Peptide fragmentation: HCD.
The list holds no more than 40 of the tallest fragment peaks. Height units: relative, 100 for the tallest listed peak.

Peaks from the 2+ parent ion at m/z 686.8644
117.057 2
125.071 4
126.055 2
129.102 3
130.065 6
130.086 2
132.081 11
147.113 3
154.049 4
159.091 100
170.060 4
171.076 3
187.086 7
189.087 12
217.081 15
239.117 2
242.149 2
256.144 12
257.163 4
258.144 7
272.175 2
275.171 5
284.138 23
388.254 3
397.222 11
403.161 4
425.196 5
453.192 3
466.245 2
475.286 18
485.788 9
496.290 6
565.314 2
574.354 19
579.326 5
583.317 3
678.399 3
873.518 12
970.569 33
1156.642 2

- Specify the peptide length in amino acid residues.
  Its length is 11 residues.

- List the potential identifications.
  SEWPWIVSIQK
Match confidence: 0.99

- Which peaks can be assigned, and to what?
  129.10 -> y1-H2O; 130.09 -> y1-NH3; 147.11 -> y1; 159.09 -> imm W; 189.09 -> a2; 217.08 -> b2; 242.15 -> int IQ; 256.14 -> int WP-CO; 258.14 -> y2-NH3; 275.17 -> y2; 284.14 -> int WP; 388.25 -> y3; 397.22 -> int PWI; 403.16 -> b3; 475.29 -> y4; 485.79 -> y8^2; 496.29 -> int PWIV; 574.35 -> y5; 873.52 -> y7; 970.57 -> y8; 1156.64 -> y9

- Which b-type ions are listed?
  b2 and b3.

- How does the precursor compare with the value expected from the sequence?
  Calculated m/z 686.8666 implies an error of -3.2 ppm.

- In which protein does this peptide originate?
  Brain-specific serine protease 4 (PRSS22, Q9GZN4), residues 59 to 69.